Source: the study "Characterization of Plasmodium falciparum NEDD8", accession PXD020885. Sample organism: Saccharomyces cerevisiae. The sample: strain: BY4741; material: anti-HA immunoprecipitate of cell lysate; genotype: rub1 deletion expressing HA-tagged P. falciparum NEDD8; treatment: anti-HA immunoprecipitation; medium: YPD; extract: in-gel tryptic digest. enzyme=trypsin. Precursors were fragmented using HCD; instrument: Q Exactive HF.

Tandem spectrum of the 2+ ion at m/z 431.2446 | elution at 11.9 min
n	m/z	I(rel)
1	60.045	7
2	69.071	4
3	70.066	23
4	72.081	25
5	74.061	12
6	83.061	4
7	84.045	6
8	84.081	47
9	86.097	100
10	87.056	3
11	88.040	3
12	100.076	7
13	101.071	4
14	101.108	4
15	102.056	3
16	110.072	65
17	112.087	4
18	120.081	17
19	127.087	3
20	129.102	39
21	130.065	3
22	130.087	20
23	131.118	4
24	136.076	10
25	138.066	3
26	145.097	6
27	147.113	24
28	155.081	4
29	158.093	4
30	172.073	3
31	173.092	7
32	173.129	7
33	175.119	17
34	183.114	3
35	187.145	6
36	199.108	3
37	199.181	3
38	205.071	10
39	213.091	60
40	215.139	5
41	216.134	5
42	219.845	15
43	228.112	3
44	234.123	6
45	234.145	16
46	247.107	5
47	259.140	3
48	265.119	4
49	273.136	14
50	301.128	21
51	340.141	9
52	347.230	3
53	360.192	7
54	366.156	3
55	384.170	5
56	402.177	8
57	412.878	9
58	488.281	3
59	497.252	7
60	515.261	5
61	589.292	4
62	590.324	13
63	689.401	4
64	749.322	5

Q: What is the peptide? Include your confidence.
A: HYTIISK, probability 0.99

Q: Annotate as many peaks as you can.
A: 147.11: y1, 234.15: y2, 347.23: y3, 301.13: b2, 402.18: b3, 515.26: b4, 129.10: y1-H2O, 130.09: y1-NH3, 216.13: y2-H2O, 384.17: b3-H2O, 497.25: b4-H2O, 273.14: a2, 60.05: imm. S, 74.06: imm. T, 84.08: imm. K-NH3, 86.10: imm. L/I, 101.11: imm. K, 110.07: imm. H, 136.08: imm. Y

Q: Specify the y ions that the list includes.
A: y1, y2 and y3.

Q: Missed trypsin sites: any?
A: It has none.

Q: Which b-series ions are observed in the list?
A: b2, b3 and b4.

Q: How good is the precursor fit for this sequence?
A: The calculated value is m/z 431.2451, and the resulting error is -1.1 ppm.